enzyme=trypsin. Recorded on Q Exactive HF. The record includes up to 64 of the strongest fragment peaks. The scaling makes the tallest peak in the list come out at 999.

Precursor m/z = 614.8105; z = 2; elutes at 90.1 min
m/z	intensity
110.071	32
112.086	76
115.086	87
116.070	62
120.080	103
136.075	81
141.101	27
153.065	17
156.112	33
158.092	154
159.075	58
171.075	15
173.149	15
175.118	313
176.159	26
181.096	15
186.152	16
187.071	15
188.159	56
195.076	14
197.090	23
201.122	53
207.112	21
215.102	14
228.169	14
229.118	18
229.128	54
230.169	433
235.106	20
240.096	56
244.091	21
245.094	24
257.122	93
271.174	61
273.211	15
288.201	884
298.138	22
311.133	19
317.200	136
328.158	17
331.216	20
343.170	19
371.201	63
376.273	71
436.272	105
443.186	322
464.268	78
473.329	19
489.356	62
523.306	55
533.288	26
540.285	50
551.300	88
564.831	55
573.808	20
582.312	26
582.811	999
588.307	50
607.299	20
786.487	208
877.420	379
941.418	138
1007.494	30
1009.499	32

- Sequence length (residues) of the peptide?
  Its length is 8 residues.

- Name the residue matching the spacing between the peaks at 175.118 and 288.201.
  The distance between the peaks is 113.083, which fits the residue mass of leucine or isoleucine (L/I), 113.084.

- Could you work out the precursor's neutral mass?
  Computed: 1227.606 Da. Method: (m/z − 1.00728) × 2.

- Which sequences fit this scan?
  (tmt)-SFSM(ox)QDLR (98%)

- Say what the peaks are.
  112.086 is imm R-NH3, 120.080 is imm F, 158.092 is y1-NH3, 175.118 is y1, 230.169 is intact tag, 271.174 is y2-NH3, 288.201 is y2, 317.200 is b1, 436.272 is a2, 464.268 is b2, 523.306 is a3, 533.288 is b3-H2O, 551.300 is b3, 582.811 is parent-CH4SO(2+), 877.420 is b6-CH4SO, 941.418 is b6